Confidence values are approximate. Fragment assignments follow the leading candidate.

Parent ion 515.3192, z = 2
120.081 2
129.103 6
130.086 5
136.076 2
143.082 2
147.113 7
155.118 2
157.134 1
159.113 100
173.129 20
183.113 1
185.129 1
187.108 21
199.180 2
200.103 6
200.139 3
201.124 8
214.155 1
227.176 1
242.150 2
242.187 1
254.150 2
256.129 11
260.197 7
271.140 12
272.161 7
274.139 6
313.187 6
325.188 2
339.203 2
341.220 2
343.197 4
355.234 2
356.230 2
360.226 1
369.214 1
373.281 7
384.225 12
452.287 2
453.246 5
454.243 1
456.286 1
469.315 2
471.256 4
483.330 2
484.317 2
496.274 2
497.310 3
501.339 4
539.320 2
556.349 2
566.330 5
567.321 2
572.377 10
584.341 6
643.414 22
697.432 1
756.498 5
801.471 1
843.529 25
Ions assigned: 147.113 is y1 | 260.197 is y2 | 373.281 is y3 | 501.339 is y4 | 572.377 is y5 | 643.414 is y6 | 756.498 is y7 | 843.529 is y8 | 187.108 is b2 | 274.139 is b3 | 129.103 is y1-H2O | 130.086 is y1-NH3 | 242.187 is y2-H2O | 483.330 is y4-H2O | 484.317 is y4-NH3 | 256.129 is b3-H2O | 369.214 is b4-H2O | 159.113 is a2 | 143.082 is internal AA | 157.134 is internal LA-CO | 173.129 is internal SL-CO | 183.113 is internal SL-H2O | 185.129 is internal LA | 199.180 is internal LI-CO | 200.103 is internal AQ | 201.124 is internal SL | 214.155 is internal QL-CO | 227.176 is internal LI | 242.150 is internal QL | 254.150 is internal SLA-H2O | 271.140 is internal AAQ | 272.161 is internal SLA | 313.187 is internal AQL | 343.197 is internal SLAA | 355.234 is internal QLI | 384.225 is internal LAAQ
Sequence: SVSLAAQLIK
Probability: 0.99
Molecular formula: C46H84N12O14; Monoisotopic mass: 1028.6230 Da; Mass error: +0.8 ppm; Intensity explained: 85%; Backbone bonds with an ion: 8 of 9; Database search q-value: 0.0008; Measured neutral mass: 1028.624 Da; Residues whose order the peaks leave open: S1-V2

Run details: The sample: organism: Clostridium kluyveri-dominated enrichment culture; material: cell pellet; medium: mineral medium. Peptides were generated by digestion with trypsin. MS2 spectra: HCD, acquired on Q Exactive.